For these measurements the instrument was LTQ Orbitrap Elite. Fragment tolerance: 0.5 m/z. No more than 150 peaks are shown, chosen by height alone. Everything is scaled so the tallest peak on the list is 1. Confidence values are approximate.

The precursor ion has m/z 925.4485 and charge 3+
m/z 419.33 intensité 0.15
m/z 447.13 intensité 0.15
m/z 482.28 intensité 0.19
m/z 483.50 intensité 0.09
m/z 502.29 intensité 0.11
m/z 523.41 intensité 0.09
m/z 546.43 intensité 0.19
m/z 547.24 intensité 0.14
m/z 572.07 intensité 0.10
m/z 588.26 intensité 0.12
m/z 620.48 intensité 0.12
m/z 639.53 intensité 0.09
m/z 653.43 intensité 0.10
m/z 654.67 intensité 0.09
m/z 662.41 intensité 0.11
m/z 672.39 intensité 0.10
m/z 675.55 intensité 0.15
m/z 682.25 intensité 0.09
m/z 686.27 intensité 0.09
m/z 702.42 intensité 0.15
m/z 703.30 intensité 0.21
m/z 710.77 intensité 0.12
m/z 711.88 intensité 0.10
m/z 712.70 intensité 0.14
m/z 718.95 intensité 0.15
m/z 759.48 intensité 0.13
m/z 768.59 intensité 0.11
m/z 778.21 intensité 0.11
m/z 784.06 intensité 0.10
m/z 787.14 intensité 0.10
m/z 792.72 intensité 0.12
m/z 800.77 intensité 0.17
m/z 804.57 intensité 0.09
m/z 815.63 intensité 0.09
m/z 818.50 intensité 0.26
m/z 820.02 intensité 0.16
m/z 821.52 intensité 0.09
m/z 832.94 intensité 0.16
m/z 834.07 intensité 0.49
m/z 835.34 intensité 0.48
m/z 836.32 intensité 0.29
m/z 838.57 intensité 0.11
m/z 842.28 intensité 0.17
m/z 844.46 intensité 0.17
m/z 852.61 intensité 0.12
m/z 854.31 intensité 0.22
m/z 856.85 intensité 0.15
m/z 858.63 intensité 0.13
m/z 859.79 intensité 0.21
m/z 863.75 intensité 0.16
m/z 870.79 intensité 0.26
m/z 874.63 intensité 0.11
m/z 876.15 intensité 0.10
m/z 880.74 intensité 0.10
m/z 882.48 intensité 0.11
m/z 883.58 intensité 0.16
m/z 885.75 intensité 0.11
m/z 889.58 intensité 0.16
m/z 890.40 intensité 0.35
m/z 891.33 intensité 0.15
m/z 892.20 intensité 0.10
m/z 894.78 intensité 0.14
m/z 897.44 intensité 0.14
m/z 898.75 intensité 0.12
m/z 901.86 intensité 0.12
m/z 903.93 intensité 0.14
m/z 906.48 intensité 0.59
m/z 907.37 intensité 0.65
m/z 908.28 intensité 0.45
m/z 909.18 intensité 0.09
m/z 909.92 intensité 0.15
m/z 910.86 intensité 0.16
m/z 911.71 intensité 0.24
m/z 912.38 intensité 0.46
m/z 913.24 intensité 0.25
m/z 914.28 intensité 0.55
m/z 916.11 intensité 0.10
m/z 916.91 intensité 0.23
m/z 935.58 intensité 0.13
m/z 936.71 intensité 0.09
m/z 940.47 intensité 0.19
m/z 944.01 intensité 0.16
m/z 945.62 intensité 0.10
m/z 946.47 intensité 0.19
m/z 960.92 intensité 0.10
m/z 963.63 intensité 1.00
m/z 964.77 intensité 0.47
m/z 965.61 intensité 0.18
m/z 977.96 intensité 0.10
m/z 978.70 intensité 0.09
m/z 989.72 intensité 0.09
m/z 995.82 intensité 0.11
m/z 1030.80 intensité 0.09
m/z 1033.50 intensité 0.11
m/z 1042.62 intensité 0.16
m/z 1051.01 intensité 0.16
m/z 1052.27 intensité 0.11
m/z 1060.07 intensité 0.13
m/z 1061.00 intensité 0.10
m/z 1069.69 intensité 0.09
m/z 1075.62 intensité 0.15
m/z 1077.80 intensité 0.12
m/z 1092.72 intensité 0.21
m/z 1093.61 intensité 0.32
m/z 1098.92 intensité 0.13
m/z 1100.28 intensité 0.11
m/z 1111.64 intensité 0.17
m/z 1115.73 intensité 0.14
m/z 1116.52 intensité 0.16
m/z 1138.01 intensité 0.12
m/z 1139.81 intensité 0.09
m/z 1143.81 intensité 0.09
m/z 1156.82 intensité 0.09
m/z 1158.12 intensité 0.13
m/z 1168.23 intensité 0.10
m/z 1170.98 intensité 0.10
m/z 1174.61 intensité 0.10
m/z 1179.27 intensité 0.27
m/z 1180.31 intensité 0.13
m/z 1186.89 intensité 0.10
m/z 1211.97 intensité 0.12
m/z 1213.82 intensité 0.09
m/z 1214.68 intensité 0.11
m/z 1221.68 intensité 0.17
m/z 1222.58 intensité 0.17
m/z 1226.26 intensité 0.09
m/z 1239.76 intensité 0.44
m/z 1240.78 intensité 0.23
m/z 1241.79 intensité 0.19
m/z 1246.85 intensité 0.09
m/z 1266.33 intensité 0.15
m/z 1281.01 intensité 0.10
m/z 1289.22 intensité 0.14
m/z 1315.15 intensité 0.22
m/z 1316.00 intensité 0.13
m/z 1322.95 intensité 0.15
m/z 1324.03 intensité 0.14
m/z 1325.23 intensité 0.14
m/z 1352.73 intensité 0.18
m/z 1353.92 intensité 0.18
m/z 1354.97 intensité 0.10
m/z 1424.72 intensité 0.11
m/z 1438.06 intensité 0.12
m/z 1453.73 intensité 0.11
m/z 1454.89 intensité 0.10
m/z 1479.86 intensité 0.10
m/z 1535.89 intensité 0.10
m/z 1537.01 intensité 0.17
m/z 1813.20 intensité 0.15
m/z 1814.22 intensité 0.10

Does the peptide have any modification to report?
Yes. The peptide carries the following: carbamidomethylation on C18.

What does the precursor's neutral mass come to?
It is 2773.324 Da, since (m/z − 1.00728) × 3 gives that value.

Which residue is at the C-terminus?
K = lysine.

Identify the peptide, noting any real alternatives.
YVRPGGGFEPNFTLFEKC(+57.02)EVNGEK
How sure: very strong

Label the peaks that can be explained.
419.33 (b3), 546.43 (y5), 675.55 (y6), 768.59 (b14²⁺), 834.07 (b22³⁺), 835.34 (y7), 836.32 (y7 M+1), 842.28 (b15²⁺), 906.48 (y15²⁺ or b16²⁺), 945.62 (b9-H2O or y8-H2O), 963.63 (y8 or b9), 1092.72 (y9), 1174.61 (b11), 1221.68 (b21²⁺ or y10-H2O), 1239.76 (y10), 1240.78 (y10 M+1), 1352.73 (y11), 1353.92 (y11 M+1), 1453.73 (y12), 1454.89 (y12 M+1), 1535.89 (b14)

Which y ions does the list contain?
y5, y6, y7, y9, y10, y11 and y12.

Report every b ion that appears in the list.
b3, b11, b14, b15 and b22.

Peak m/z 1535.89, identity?
m/z 1535.89 is labelled b14, which refers to the first 14 residues (YVRPGGGFEPNFTL), charge 1+.

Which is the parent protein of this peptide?
Glutathione peroxidase 1 (Gpx1, P11352), residues 96 to 119.